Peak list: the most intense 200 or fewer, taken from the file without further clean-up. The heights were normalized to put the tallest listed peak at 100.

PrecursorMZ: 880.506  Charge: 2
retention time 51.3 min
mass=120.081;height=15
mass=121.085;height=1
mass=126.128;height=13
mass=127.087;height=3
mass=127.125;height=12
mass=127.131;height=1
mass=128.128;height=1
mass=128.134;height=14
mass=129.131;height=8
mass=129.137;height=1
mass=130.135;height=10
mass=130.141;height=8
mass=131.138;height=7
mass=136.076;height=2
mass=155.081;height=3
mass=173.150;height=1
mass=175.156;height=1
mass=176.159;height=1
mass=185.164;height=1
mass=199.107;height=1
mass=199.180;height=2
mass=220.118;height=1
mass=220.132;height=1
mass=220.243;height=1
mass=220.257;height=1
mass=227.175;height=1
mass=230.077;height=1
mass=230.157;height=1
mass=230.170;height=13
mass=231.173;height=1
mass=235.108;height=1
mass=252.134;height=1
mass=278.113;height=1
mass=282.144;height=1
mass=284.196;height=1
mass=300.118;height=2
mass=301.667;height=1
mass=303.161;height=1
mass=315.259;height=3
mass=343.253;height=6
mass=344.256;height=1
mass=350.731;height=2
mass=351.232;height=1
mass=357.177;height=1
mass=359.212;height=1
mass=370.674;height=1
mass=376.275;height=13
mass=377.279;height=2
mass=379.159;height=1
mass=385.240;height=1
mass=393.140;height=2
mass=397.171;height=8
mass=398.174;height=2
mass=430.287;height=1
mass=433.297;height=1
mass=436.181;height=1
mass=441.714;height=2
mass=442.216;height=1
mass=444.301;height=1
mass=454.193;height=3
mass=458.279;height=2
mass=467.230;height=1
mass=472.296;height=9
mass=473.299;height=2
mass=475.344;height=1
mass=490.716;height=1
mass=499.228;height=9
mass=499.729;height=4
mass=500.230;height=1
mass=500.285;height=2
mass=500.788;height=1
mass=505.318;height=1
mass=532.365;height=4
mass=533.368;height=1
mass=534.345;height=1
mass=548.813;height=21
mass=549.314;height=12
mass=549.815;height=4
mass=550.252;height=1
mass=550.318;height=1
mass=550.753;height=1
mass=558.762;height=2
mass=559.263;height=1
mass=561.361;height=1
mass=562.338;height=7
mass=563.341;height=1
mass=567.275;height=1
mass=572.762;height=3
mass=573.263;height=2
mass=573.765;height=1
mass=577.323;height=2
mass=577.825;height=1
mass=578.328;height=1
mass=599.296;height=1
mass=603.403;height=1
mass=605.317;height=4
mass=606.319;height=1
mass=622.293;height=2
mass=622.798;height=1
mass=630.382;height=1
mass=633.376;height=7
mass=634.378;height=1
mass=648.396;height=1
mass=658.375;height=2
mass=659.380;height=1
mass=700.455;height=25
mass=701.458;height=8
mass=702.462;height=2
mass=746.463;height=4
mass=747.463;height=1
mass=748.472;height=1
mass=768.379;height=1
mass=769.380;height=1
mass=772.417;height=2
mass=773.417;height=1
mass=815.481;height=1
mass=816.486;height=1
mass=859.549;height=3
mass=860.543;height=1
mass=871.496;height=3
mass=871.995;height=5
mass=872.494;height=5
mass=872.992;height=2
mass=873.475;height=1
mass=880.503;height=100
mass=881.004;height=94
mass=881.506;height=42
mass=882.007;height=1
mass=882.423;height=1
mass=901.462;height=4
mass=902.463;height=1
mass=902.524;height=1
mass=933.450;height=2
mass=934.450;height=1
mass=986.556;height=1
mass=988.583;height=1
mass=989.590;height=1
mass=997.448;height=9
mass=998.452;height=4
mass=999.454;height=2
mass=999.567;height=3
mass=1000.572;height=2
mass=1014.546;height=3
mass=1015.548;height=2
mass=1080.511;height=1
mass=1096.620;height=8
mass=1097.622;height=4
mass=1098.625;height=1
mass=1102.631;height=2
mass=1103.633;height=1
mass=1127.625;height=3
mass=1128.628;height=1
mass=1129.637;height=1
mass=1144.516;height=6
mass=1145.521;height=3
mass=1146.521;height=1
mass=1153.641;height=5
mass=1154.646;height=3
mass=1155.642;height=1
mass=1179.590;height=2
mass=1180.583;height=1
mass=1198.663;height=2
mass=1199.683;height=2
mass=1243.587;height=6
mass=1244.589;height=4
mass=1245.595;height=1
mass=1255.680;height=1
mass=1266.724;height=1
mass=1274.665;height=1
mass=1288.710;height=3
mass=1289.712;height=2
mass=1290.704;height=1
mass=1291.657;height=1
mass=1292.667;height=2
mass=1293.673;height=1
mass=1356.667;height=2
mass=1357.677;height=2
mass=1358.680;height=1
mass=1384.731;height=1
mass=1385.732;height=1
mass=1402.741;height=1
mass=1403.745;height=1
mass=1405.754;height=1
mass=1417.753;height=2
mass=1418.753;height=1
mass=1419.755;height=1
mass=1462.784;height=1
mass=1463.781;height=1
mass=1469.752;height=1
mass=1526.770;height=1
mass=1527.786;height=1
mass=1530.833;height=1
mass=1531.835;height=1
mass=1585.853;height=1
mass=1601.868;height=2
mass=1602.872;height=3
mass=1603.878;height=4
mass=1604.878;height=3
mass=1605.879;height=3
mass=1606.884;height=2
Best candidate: [TMT6plex]-LEWNELLAGEK[TMT6plex] [0.99]
PTMs: a TMT 6/10/11-plex tag on the N-terminus and a TMT 6/10/11-plex tag on K11 | Chemical formula: C75[13C]8H132N16[15N]2O23 | Monoisotopic mass: 1758.9922 Da | Share of listed intensity explained: 59% | Backbone bonds with an ion: 10 of 10 | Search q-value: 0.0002
Peak annotations: 126.128 [tag reporter], 127.125 [tag reporter], 127.131 [tag reporter], 128.128 [tag reporter], 128.134 [tag reporter], 129.131 [tag reporter], 129.137 [tag reporter], 130.135 [tag reporter], 130.141 [tag reporter], 131.138 [tag reporter], 230.170 [cleaved tag], 231.173 [cleaved tag iso1], 315.259 [a1], 343.253 [b1], 344.256 [b1 iso1], 357.177 [internal-NEL], 376.275 [y1], 377.279 [y1 iso1], 444.301 [a2], 472.296 [b2], 473.299 [b2 iso1], 505.318 [y2], 562.338 [y3], 563.341 [y3 iso1], 630.382 [a3], 633.376 [y4], 634.378 [y4 iso1], 658.375 [b3], 659.380 [b3 iso1], 746.463 [y5], 747.463 [y5 iso1], 748.472 [y5 iso2], 772.417 [b4], 773.417 [b4 iso1], 859.549 [y6], 871.496 [parent-H2O^2+], 871.995 [parent-NH3^2+], 872.494 [parent-NH3^2+ iso1], 872.992 [parent-NH3^2+ iso2], 880.503 [parent^2+], 881.004 [parent^2+ iso1], 881.506 [parent^2+ iso2], 882.007 [parent^2+ iso3], 901.462 [b5], 902.463 [b5 iso1], 988.583 [y7], 989.590 [y7 iso1], 1014.546 [b6], 1015.548 [b6 iso1], 1102.631 [y8], 1103.633 [y8 iso1], 1127.625 [b7], 1128.628 [b7 iso1], 1129.637 [b7 iso2], 1198.663 [b8], 1255.680 [b9], 1288.710 [y9], 1289.712 [y9 iso1], 1290.704 [y9 iso2], 1384.731 [b10], 1385.732 [b10 iso1], 1417.753 [y10], 1418.753 [y10 iso1], 1419.755 [y10 iso2]

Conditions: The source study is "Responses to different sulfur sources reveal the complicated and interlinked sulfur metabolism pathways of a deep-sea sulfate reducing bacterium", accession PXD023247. Sample origin: Oceanidesulfovibrio marinus. Digest: trypsin. Instrument: Q Exactive Plus; fragmentation: HCD.